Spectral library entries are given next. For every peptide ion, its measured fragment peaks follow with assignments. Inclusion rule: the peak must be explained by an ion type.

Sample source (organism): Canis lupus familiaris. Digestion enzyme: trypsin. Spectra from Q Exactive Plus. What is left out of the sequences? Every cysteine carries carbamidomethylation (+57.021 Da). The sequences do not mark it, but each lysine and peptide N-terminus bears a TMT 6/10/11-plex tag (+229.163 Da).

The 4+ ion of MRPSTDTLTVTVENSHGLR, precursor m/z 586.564
[230.17,100] <tag ion>
[607.82,95] <b9-H2O^2+>
[616.83,81] <b9^2+>
[459.24,80] <b6^2+>
[509.76,64] <b7^2+>
[110.07,59] <imm. H>
[566.31,52] <b8^2+>
[812.40,49] <y7>
[683.36,43] <y6>
[175.12,43] <y1>
[173.13,42] <int TV-CO>
[707.88,41] <b11-H2O^2+>
[345.22,34] <y3>
[102.06,27] <imm. E>
[569.31,24] <y5>
[666.36,24] <b10^2+>
[482.28,22] <y4>
[201.12,22] <int TV>
[716.89,21] <b11^2+>
[226.08,20] <int EN-H2O>
[911.47,19] <y8>
[657.36,17] <b10-H2O^2+>
[241.64,16] <y4^2+>
[795.38,14] <y7-NH3>
[1012.51,14] <y9>
[500.76,12] <b7-H2O^2+>
[244.09,12] <int EN>
[225.10,10] <int SH>
[1018.52,9] <b7>
[158.09,9] <y1-NH3>
Match confidence: secure

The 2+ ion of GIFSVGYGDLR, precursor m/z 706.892
[120.08,100] <imm. F>
[230.17,91] <tag ion>
[288.20,59] <y2>
[175.12,34] <y1>
[136.08,34] <imm. Y>
[287.19,13] <b1>
[1125.58,12] <b9>
[158.09,9] <y1-NH3>
[372.28,8] <a2>
[634.38,8] <b4>
[400.28,7] <b2>
[112.09,7] <imm. R-NH3>
[790.46,5] <b6>
[271.18,5] <y2-NH3>
[680.34,5] <y6>
[547.35,5] <b3>
Match confidence: secure